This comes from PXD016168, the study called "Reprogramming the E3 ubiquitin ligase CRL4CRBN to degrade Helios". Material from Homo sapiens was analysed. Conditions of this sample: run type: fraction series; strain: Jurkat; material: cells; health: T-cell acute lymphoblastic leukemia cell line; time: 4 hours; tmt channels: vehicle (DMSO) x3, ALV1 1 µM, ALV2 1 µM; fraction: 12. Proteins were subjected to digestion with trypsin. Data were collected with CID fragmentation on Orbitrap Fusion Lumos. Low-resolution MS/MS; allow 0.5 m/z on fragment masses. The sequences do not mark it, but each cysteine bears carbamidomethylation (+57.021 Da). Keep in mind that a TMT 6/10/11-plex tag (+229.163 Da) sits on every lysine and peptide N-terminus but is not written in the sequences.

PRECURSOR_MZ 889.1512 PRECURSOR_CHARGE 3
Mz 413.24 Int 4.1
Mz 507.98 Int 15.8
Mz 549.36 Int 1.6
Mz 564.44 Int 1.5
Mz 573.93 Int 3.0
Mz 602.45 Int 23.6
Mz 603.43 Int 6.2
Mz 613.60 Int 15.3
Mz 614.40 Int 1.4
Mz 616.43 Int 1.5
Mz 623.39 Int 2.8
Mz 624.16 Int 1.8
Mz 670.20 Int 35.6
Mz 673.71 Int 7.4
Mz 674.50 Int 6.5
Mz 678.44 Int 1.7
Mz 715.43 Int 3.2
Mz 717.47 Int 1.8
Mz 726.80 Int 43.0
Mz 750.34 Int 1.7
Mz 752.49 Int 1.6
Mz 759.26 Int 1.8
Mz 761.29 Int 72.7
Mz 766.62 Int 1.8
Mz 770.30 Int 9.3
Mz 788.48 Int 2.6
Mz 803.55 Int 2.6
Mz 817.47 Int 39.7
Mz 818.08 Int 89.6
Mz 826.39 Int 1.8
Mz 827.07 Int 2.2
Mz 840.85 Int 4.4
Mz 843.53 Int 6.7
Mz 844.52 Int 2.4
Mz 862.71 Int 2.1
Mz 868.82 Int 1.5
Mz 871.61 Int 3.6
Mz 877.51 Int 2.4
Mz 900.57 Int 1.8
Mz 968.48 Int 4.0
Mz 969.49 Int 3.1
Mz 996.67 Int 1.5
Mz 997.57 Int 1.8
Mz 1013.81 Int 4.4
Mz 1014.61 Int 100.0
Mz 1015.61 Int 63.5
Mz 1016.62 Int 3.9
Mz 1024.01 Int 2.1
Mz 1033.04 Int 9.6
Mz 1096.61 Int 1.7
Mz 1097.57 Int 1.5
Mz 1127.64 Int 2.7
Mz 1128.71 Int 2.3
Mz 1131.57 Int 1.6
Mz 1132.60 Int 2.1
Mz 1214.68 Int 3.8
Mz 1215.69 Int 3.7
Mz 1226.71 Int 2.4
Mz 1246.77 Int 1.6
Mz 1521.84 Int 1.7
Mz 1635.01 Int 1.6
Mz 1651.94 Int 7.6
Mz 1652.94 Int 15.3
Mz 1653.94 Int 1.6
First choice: EEQVQGPVELLSIPEDAPEK, confident
Monoisotopic mass: 2664.4264 Da | Mass error: +2.0 ppm | Bond coverage: 10 of 19 | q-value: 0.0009 | Protein's organism: Homo sapiens | Observed mass: 2664.432 Da
Assignments:
Mz 413.24 Int 4.1 (none)
Mz 507.98 Int 15.8 (y7 2+)
Mz 549.36 Int 1.6 (none)
Mz 564.44 Int 1.5 (none)
Mz 573.93 Int 3.0 (none)
Mz 602.45 Int 23.6 (y3)
Mz 603.43 Int 6.2 (y3 isotope)
Mz 613.60 Int 15.3 (b9 2+)
Mz 614.40 Int 1.4 (none)
Mz 616.43 Int 1.5 (none)
Mz 623.39 Int 2.8 (none)
Mz 624.16 Int 1.8 (none)
Mz 670.20 Int 35.6 (b10 2+)
Mz 673.71 Int 7.4 (none)
Mz 674.50 Int 6.5 (none)
Mz 678.44 Int 1.7 (none)
Mz 715.43 Int 3.2 (b4)
Mz 717.47 Int 1.8 (none)
Mz 726.80 Int 43.0 (b11 2+)
Mz 750.34 Int 1.7 (none)
Mz 752.49 Int 1.6 (none)
Mz 759.26 Int 1.8 (none)
Mz 761.29 Int 72.7 (b12-H2O 2+)
Mz 766.62 Int 1.8 (none)
Mz 770.30 Int 9.3 (b12 2+)
Mz 788.48 Int 2.6 (y5)
Mz 803.55 Int 2.6 (none)
Mz 817.47 Int 39.7 (b13-H2O 2+)
Mz 818.08 Int 89.6 (none)
Mz 826.39 Int 1.8 (none)
Mz 827.07 Int 2.2 (none)
Mz 840.85 Int 4.4 (none)
Mz 843.53 Int 6.7 (b5)
Mz 844.52 Int 2.4 (b5 isotope)
Mz 862.71 Int 2.1 (none)
Mz 868.82 Int 1.5 (none)
Mz 871.61 Int 3.6 (none)
Mz 877.51 Int 2.4 (none)
Mz 900.57 Int 1.8 (none)
Mz 968.48 Int 4.0 (none)
Mz 969.49 Int 3.1 (none)
Mz 996.67 Int 1.5 (none)
Mz 997.57 Int 1.8 (none)
Mz 1013.81 Int 4.4 (none)
Mz 1014.61 Int 100.0 (y7)
Mz 1015.61 Int 63.5 (y7 isotope)
Mz 1016.62 Int 3.9 (none)
Mz 1024.01 Int 2.1 (none)
Mz 1033.04 Int 9.6 (b17 2+)
Mz 1096.61 Int 1.7 (b8)
Mz 1097.57 Int 1.5 (b8 isotope)
Mz 1127.64 Int 2.7 (y8)
Mz 1128.71 Int 2.3 (y8 isotope)
Mz 1131.57 Int 1.6 (none)
Mz 1132.60 Int 2.1 (none)
Mz 1214.68 Int 3.8 (y9)
Mz 1215.69 Int 3.7 (none)
Mz 1226.71 Int 2.4 (none)
Mz 1246.77 Int 1.6 (none)
Mz 1521.84 Int 1.7 (none)
Mz 1635.01 Int 1.6 (none)
Mz 1651.94 Int 7.6 (b13)
Mz 1652.94 Int 15.3 (none)
Mz 1653.94 Int 1.6 (none)